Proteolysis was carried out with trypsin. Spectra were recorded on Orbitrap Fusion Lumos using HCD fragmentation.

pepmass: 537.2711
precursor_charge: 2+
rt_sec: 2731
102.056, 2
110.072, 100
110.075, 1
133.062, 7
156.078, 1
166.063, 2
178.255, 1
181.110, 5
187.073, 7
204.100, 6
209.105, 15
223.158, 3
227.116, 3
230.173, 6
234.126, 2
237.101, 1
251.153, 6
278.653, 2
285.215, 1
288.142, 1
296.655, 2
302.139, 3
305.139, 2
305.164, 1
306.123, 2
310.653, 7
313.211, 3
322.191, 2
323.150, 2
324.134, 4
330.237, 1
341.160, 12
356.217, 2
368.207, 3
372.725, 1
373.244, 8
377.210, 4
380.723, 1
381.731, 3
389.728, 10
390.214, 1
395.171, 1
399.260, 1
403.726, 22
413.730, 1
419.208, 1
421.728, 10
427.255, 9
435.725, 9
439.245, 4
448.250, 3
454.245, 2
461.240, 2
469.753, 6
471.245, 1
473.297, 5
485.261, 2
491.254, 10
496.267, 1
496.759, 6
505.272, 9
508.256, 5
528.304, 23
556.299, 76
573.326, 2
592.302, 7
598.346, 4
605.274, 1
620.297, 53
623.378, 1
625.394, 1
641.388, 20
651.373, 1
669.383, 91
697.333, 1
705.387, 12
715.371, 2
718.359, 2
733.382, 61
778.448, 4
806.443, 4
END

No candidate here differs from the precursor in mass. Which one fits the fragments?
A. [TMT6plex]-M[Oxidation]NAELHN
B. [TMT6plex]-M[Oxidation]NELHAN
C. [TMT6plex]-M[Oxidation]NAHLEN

Answer: B
Ion types: b and y; matched: 5 for A, 11 for B and 5 for C.

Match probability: 99%
Fragment matches: 133.062 = y1+ | 204.100 = y2+ | 341.160 = y3+ | 454.245 = y4+ | 697.333 = y6+ | 377.210 = b1+ | 491.254 = b2+ | 620.297 = b3+ | 733.382 = b4+ | 435.725 = b5++ | 471.245 = b6++ | 187.073 = y2-NH3+ | 323.150 = y3-H2O+ | 324.134 = y3-NH3+ | 427.255 = b2-CH4SO+ | 556.299 = b3-CH4SO+ | 669.383 = b4-CH4SO+ | 715.371 = b4-H2O+ | 806.443 = b5-CH4SO+ | 592.302 = a3+ | 705.387 = a4+ | 505.272 = precursor-CH4SO++ | 322.191 = int. LHA | 102.056 = imm E | 110.072 = imm H | 230.173 = intact tag